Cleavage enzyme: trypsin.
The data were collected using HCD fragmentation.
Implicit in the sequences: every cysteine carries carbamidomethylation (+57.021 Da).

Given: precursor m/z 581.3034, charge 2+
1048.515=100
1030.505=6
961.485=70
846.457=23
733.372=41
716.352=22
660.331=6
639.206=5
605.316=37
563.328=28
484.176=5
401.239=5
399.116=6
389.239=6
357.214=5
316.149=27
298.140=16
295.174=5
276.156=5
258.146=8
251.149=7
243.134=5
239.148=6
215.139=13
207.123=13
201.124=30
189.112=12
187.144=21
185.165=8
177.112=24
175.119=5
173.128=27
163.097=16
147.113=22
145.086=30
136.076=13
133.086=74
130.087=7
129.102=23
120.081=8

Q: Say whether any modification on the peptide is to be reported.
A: Yes, deamidation on Q7.

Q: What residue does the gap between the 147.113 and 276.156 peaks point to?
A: Gap 129.043: glutamate (E), residue mass 129.043.

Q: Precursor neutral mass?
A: 1160.592 Da, where the mass equals 2 times (m/z − 1.00728).

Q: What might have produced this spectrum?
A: ISDIQSQ[Deamidated]LEK (very strong)

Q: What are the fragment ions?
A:
147.113 y1
276.156 y2
389.239 y3
605.316 y5
733.372 y6
846.457 y7
961.485 y8
1048.515 y9
201.124 b2
316.149 b3
129.102 y1-H2O
130.087 y1-NH3
258.146 y2-H2O
716.352 y6-NH3
1030.505 y9-H2O
298.140 b3-H2O
173.128 a2
215.139 internal Q[Deamidated]L-CO
243.134 internal Q[Deamidated]L

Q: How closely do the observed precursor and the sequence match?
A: Theoretical m/z = 581.3035, thus error = -0.2 ppm.